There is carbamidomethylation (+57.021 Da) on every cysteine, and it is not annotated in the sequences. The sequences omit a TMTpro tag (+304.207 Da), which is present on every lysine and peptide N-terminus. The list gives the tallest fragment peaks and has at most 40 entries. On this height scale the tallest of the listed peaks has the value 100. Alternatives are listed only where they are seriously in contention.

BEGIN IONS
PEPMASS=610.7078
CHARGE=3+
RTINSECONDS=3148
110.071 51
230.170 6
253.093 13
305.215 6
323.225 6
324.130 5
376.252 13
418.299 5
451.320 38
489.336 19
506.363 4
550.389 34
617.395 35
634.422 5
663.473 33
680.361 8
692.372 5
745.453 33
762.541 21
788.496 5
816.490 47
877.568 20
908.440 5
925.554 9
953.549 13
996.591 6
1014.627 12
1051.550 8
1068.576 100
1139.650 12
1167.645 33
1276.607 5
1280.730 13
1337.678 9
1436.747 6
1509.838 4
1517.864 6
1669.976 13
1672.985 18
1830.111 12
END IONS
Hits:
#1 ALQQAHDVLVK	99%
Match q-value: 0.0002 | Protein match: DENN domain containing 4C (Dennd4c, A0ABK0L1E9) | Protein's organism: Rattus norvegicus | Order not shown by the fragments: none
Peak identities:
m/z 110.071: imm H
m/z 253.093: int(HD)
m/z 305.215: whole tag
m/z 324.130: int(AHD)
m/z 376.252: b1
m/z 451.320: y1
m/z 489.336: b2
m/z 550.389: y2
m/z 617.395: b3
m/z 663.473: y3
m/z 745.453: b4
m/z 762.541: y4
m/z 788.496: a5
m/z 816.490: b5
m/z 877.568: y5
m/z 925.554: a6
m/z 953.549: b6
m/z 1014.627: y6
m/z 1051.550: b7-NH3
m/z 1068.576: b7
m/z 1139.650: a8
m/z 1167.645: b8
m/z 1280.730: b9
m/z 1830.111: precursor

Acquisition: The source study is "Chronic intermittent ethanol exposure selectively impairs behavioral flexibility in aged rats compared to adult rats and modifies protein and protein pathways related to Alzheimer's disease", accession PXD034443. Source species: Rattus norvegicus. Experimental condition: material: hippocampus; time: aged (70 weeks old at start); tmt mix: ethanol gavage and water gavage rats; fraction: 7. Digestion protease: trypsin. These spectra were measured on Q Exactive HF.